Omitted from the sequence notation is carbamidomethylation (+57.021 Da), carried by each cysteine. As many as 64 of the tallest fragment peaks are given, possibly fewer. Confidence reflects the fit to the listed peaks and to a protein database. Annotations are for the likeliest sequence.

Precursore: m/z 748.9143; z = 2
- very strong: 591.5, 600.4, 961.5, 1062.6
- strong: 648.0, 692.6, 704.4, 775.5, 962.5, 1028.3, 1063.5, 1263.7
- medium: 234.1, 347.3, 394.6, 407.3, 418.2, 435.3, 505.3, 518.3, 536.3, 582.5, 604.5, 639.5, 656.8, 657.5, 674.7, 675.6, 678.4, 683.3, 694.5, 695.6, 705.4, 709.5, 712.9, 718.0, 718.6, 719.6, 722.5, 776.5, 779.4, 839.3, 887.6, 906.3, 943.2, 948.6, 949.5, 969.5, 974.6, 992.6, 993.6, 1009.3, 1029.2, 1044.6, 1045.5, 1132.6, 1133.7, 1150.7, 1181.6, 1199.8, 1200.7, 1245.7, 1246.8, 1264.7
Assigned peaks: y2 at 234.1, y3 at 347.3, a4 at 407.3, y4 at 418.2, b4 at 435.3, y5 at 505.3, b5-H2O at 518.3, b5 at 536.3, y11-H2O^2+ at 591.5, y11^2+ at 600.4, y6 at 604.5, y12-H2O^2+ at 648.0, y12^2+ at 656.8, y13^2+ at 692.6, a6 at 694.5, b6-H2O at 704.4, b6-H2O 13C at 705.4, b6 at 722.5, y8 at 775.5, y8 13C at 776.5, b7 at 779.4, y9 at 961.5, y9 13C at 962.5, b9-H2O at 974.6, b9 at 992.6, b9 13C at 993.6, y10-H2O at 1044.6, y10 at 1062.6, y10 13C at 1063.5, b11-H2O at 1132.6, b11-H2O 13C at 1133.7, b11 at 1150.7, y11-H2O at 1181.6, y11 at 1199.8, y11 13C at 1200.7, b12-H2O at 1245.7, b12 at 1263.7, b12 13C at 1264.7
Hits:
* LALHTWGNVSAISK (0.99)
Mods: none
Formula: C68H109N19O19
Calculated mass: 1495.8147 Da
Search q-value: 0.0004
Protein's organism: Mesomycoplasma hyopneumoniae
Measured neutral mass: 1495.814 Da
Order not fixed by the main ion series: S13-K14

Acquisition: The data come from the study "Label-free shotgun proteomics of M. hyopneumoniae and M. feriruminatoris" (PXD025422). The study covers Mesomycoplasma hyopneumoniae 232 and Mycoplasma feriruminatoris. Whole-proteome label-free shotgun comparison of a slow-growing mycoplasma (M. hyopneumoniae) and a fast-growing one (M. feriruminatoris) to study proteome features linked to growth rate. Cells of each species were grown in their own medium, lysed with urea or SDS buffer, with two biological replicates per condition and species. Recorded for this sample: strain: 232; material: cells; medium: Hayflick medium without glucose with 0.5% sodium pyruvate; time: 48 h growth. Protease for the digest: trypsin. MS2 spectra: CID, acquired on LTQ Orbitrap Velos. Fragment m/z values are accurate only to about 0.5.